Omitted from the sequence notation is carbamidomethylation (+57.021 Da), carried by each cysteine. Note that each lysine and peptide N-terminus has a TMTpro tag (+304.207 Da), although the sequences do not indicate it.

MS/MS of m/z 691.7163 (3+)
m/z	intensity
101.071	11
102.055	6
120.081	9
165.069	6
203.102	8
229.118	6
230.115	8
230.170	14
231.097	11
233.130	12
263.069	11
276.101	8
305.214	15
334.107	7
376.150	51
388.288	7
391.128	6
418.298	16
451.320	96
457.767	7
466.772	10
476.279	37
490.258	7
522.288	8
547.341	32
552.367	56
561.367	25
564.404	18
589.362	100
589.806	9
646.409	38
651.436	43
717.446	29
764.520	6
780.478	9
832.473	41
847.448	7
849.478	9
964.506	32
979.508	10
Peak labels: 451.320 = y1, 564.404 = y2, 651.436 = y3, 780.478 = y4, 476.279 = b2, 589.362 = b3, 849.478 = b5, 964.506 = b6, 847.448 = y12-H2O^2, 561.367 = a3, 203.102 = internal TE-CO, 231.097 = internal TE, 376.150 = internal PYD, 102.055 = immonium E, 305.214 = cleaved tag
Putative IDs:
- GNLPYDVTEESIK | very strong
Elemental formula: C80[13C]14H151N17[15N]4O30 | Intensity explained: 56% | Cleavages seen: 8 of 12 | From protein: Eukaryotic translation initiation factor 4B (EIF4B, P23588) | Position in protein: 101-113 | Residues the ladder does not order: G1-N2, P4-Y5, V7-E9

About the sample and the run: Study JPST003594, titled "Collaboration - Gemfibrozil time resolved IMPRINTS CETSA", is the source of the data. The analysed material came from Homo sapiens. Digested with trypsin. The measurements used Q Exactive as the mass spectrometer and HCD for fragmentation.